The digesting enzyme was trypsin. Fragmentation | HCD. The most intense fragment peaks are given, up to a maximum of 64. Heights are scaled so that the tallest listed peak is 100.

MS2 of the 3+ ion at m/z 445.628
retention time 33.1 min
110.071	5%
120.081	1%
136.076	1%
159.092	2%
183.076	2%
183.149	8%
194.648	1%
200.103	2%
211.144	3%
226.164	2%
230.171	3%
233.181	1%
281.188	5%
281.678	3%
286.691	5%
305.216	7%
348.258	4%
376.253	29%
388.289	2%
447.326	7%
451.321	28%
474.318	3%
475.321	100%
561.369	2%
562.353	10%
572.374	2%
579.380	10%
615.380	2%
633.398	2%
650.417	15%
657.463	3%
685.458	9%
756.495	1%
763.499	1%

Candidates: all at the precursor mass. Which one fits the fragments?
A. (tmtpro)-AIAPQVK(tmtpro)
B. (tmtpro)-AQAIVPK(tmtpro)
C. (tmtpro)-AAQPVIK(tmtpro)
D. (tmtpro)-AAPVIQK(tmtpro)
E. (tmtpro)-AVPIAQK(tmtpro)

Option E: (tmtpro)-AVPIAQK(tmtpro). The b and y ions that match come to 3 for A, 3 for B, 3 for C, 5 for D and 10 for E.

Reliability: almost certain, 99%
Interpreted peaks: 475.321 [b2] | 376.253 [b1] | 451.321 [y1] | 650.417 [y3] | 579.380 [y2] | 562.353 [y2-NH3] | 685.458 [b4] | 183.149 [internal-PI-CO] | 305.216 [cleaved tag] | 447.326 [a2] | 348.258 [a1] | 281.678 [y2-NH3++] | 657.463 [a4] | 211.144 [internal-PI] | 200.103 [internal-AQ] | 572.374 [b3] | 561.369 [y2-H2O] | 226.164 [y1++] | 756.495 [b5] | 763.499 [y4]